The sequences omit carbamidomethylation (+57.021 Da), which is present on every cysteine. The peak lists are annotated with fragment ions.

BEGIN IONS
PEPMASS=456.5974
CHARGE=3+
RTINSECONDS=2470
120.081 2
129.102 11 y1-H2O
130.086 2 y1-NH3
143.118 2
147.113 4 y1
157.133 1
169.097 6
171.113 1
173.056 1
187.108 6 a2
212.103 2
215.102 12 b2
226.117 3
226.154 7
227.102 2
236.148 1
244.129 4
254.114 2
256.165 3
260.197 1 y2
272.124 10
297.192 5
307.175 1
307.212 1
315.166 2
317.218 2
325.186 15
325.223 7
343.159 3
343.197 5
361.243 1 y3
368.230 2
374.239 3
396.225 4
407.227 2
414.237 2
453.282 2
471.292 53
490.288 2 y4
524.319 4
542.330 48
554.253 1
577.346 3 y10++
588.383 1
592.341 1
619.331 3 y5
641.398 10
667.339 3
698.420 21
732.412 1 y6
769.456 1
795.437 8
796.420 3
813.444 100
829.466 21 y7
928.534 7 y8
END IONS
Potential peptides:
1. VDPKVPLEETLK (90%)
PTMs: none | Calculated monoisotopic mass: 1366.7708 Da | Mass error: -0.3 ppm | Intensity explained: 17% | Backbone bonds with an ion: 9 of 11 | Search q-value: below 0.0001

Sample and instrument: Organism(s): Sordaria macrospora. Cleavage enzyme: trypsin.